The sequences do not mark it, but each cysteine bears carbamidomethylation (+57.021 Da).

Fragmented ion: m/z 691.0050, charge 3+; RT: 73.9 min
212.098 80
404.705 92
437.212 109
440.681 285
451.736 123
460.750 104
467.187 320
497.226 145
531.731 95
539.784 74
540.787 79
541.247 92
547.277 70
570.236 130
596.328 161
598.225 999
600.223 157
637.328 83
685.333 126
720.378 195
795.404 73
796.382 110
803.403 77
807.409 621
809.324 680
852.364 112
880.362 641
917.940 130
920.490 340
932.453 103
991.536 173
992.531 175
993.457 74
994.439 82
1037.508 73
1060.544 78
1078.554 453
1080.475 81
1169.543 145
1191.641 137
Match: HVDDMPNALSALSDLHAHK
Probability correct: 99%
Next best: none
PTMs: none | Elemental formula: C88H139N27O29S | Monoisotopic mass: 2069.9953 Da | Precursor mass error: -1.0 ppm | Explained intensity: 82% | Bond coverage: 10 of 18 | From protein: Hemoglobin subunit alpha (HBA1, P69905) | Protein's organism: Homo sapiens | Precursor neutral mass: 2069.993 Da
Labelled peaks:
b5: 598.225
b7: 809.324
b8: 880.362
y7: 807.409
y10: 1078.554
y8: 920.490
b4: 467.187
b8(2+): 440.681
y6: 720.378
y9 M+1: 992.531
y9: 991.536
y11(2+): 596.328
b9(2+): 497.226
y11: 1191.641
y17(2+): 917.940
a5: 570.236
p-17(3+): 685.333
a8: 852.364
int. DLHA: 437.212
y8(2+): 460.750
b10-18(2+): 531.731
b10: 1080.475
y10-18: 1060.544
y10(2+): 539.784
b9: 993.457

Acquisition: In terms of species, the sample is from Homo sapiens. Sample details: material: esophagogastric junction tissue. Proteins were proteolysed with trypsin. Measured on autoflex.